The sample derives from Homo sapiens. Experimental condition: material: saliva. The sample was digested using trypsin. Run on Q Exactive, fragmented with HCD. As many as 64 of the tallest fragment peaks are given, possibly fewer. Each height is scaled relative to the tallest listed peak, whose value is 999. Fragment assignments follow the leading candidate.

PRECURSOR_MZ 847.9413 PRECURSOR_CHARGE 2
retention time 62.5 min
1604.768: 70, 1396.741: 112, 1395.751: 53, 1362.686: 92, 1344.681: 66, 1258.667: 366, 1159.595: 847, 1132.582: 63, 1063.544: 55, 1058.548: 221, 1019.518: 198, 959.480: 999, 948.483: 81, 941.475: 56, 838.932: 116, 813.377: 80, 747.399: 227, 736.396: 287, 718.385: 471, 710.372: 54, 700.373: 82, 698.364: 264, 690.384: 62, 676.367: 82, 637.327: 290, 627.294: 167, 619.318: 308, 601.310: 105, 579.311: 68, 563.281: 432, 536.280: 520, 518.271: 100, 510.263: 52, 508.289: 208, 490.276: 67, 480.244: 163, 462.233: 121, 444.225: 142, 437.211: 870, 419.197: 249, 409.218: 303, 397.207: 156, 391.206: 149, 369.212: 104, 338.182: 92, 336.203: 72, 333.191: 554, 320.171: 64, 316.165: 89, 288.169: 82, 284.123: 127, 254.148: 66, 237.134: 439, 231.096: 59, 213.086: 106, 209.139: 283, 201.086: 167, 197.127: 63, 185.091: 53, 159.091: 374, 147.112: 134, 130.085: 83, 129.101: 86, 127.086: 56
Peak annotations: 129.10 = y1-H2O+, 130.09 = y1-NH3+, 147.11 = y1+, 159.09 = Imm-W, 185.09 = internal-PD-CO, 197.13 = internal-VP, 201.09 = b2+, 209.14 = internal-VH-CO, 213.09 = internal-PD, 231.10 = internal-TE, 237.13 = internal-VH, 284.12 = internal-PDA, 316.17 = y2-NH3+, 320.17 = internal-HVT-H2O, 333.19 = y2+, 336.20 = internal-VHV, 338.18 = internal-HVT, 397.21 = internal-PDAI, 409.22 = a4+, 437.21 = b4+, 444.23 = y3-H2O+, 462.23 = y3+, 480.24 = y8++, 508.29 = a5+, 510.26 = b10++, 518.27 = b5-H2O+, 536.28 = b5+, 563.28 = y4+, 619.32 = b6-H2O+, 627.29 = internal-PDAITE, 637.33 = b6+, 676.37 = y5+, 698.36 = y12++, 718.39 = b7-H2O+, 736.40 = b7+, 747.40 = y6+, 838.93 = precursor-H2O++, 941.48 = y8-H2O+, 948.48 = b9+, 959.48 = y8+, 1019.52 = b10+, 1058.55 = y9+, 1159.60 = y10+, 1258.67 = y11+, 1344.68 = b13-H2O+, 1362.69 = b13+
Top candidate: EAVHVTVPDAITEWK
Conf.: confident
Mods: none | Monoisotopic mass: 1693.8675 Da | Error: +0.3 ppm | Matched intensity: 88% | From protein: Alpha-2-macroglobulin-like protein 1 (A2ML1, A8K2U0) | Residues: 750-764 | Measured neutral mass: 1693.868 Da | Residues whose order the peaks leave open: E1-A2, P8-D9